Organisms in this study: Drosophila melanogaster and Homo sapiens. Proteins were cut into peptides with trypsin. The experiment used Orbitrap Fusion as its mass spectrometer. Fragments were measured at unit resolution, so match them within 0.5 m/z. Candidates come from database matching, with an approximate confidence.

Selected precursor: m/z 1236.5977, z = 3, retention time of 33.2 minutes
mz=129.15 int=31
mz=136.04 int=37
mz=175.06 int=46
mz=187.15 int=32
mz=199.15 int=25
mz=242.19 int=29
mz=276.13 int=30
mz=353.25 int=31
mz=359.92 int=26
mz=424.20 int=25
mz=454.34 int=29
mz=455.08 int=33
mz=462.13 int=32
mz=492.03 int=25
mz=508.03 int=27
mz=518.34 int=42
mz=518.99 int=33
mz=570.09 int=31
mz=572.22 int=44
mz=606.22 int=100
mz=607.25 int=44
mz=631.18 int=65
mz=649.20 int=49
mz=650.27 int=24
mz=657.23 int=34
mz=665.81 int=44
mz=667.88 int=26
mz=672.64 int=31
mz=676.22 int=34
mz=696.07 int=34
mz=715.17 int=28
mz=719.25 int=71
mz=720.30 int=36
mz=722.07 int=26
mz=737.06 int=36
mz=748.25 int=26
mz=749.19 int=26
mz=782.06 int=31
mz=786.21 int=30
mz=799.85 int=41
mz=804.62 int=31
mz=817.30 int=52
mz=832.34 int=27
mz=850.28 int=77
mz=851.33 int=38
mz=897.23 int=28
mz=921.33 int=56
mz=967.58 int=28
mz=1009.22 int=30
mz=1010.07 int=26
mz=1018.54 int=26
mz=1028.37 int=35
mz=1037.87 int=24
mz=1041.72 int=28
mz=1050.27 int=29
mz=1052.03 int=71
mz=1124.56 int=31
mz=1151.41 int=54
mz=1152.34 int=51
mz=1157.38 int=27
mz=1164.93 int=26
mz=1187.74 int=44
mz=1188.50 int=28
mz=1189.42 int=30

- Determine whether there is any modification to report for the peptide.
  Nope.

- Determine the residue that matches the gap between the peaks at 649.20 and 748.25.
  The separation is 99.05, consistent with valine (V) at residue mass 99.07.

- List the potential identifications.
  SVYDALVKPDNQIVDYNTTYSGITEAMLSNETR (very strong, 99%)

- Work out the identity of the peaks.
  136.04 -> Y immonium, 175.06 -> y1, 187.15 -> b2, 276.13 -> y2, 606.22 -> y5, 607.25 -> y5 isotope, 631.18 -> b6-H2O, 649.20 -> b6, 650.27 -> b6 isotope, 665.81 -> b12^2, 719.25 -> y6, 720.30 -> y6 isotope, 748.25 -> b7, 786.21 -> y14^2, 832.34 -> y7-H2O, 850.28 -> y7, 851.33 -> y7 isotope, 921.33 -> y8, 1018.54 -> b18^2, 1050.27 -> y9, 1151.41 -> y10, 1189.42 -> y21^2

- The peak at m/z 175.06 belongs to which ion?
  The peak at m/z 175.06 comes from y1, that is, the last residue (R), charge 1+.

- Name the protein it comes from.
  RE36502p (CG12877, Q5BIE2, Drosophila melanogaster), residues 861 to 893 (not unique: other genes encoding it, 1).